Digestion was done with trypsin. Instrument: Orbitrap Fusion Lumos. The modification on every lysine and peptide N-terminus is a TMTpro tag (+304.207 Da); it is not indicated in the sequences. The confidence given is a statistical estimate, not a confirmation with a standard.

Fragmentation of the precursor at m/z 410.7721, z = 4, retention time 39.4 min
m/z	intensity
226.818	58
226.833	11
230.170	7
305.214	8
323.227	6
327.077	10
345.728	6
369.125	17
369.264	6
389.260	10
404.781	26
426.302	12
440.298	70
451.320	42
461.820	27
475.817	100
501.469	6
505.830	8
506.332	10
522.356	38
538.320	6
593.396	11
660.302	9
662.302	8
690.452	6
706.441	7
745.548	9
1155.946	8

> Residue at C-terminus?
Residue: lysine (K).

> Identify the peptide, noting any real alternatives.
KAAAPAAK
How sure: 0.99

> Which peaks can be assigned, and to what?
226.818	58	none
226.833	11	none
230.170	7	none
305.214	8	tag ion
323.227	6	none
327.077	10	none
345.728	6	y4^2
369.125	17	none
369.264	6	b1^2
389.260	10	none
404.781	26	b2^2
426.302	12	none
440.298	70	b3^2
451.320	42	y1
461.820	27	none
475.817	100	b4^2
501.469	6	none
505.830	8	none
506.332	10	none
522.356	38	y2
538.320	6	none
593.396	11	y3
660.302	9	none
662.302	8	none
690.452	6	y4
706.441	7	none
745.548	9	none
1155.946	8	none

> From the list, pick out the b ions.
b1, b2, b3 and b4.

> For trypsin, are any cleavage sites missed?
1: after K1.